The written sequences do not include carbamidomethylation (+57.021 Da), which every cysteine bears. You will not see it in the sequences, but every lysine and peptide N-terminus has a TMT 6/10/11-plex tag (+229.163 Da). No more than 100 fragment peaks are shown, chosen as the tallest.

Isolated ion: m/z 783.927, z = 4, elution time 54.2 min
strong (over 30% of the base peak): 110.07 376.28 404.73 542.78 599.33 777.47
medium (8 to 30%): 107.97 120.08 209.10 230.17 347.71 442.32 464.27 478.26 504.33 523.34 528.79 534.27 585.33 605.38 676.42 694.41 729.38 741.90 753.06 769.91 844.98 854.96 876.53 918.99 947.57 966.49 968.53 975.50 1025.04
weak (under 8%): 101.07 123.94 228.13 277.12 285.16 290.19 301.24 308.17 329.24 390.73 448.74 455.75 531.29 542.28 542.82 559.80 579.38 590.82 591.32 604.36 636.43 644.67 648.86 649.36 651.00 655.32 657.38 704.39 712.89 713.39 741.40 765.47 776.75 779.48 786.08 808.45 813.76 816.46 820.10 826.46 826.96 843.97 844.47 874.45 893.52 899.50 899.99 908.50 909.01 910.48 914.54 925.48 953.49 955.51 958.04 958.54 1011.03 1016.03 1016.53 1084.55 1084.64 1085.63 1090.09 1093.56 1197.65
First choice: not identified
Measured neutral mass: 3131.679 Da

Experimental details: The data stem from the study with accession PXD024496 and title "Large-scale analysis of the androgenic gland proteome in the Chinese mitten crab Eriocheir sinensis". Species sampled: Eriocheir sinensis. Sample conditions: material: androgenic gland. Proteins were subjected to digestion with trypsin. The measurements used Q Exactive HF as the mass spectrometer and HCD for fragmentation.